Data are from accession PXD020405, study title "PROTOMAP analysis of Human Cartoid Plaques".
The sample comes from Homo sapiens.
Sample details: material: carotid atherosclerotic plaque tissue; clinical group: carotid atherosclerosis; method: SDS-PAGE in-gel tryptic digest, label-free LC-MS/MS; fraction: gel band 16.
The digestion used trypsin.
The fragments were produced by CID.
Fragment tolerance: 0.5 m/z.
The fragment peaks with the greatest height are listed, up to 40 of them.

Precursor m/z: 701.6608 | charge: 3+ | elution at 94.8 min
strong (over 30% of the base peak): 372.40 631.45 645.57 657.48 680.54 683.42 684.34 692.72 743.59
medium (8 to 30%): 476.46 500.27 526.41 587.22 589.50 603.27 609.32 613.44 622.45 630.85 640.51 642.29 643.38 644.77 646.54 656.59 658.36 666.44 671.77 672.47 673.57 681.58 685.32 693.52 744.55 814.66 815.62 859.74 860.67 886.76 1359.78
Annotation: y7+ 743.59 | y7++ 372.40 | b13++ 645.57 | y7+ isotope 744.55 | y5+ 589.50 | y8+ 814.66 | b7+ 613.44
Call: GQVGGDVN[+0.9840]VEM[+15.9949]DAAPGVDLSR
Posterior probability: 0.30
Runners-up: GQVGGDVNVEM[+15.9949]DAAPGVDLSR picked at isotope +1 0.30
A deamidated peptide is hard to tell from a heavier isotope of the unmodified one.
Neutral mass: 2101.961 Da